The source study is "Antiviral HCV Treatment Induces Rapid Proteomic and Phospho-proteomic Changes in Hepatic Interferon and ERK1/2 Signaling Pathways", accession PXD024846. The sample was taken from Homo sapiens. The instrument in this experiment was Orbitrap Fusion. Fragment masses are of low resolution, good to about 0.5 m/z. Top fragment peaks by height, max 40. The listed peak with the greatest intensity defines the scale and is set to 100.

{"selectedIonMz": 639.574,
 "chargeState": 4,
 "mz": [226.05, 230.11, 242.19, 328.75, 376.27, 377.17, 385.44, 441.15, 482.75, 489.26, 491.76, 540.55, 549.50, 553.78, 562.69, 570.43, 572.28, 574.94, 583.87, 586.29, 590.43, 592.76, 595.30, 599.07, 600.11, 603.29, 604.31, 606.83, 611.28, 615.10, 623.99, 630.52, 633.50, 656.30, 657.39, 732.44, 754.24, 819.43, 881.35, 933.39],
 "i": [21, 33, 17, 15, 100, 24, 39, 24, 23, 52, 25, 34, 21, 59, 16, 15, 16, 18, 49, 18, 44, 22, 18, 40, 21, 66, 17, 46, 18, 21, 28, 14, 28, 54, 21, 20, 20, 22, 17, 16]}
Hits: {"(+229.16)-TAS(+79.97)QGPQTDSVIQNSENIK(+229.16)": "likely, 65%", "(+229.16)-T(+79.97)ASQGPQTDSVIQNSENIK(+229.16)": "unlikely, 35%"}
The fragments leave the site open.
Protein match: Rho guanine nucleotide exchange factor 12 (ARHGEF12, Q9NZN5)
Interpreted peaks, assuming the first:
376.27	y1
377.17	y1 isotope
489.26	y2
549.50	b9-H3PO4 2+
586.29	y3-NH3
592.76	b10-H3PO4 2+
603.29	y3
604.31	y3 isotope
615.10	p-H3PO4 4+
656.30	b5-H3PO4
657.39	b5-H3PO4 isotope
732.44	y4
754.24	b5
819.43	y5
881.35	b7-H3PO4
933.39	y6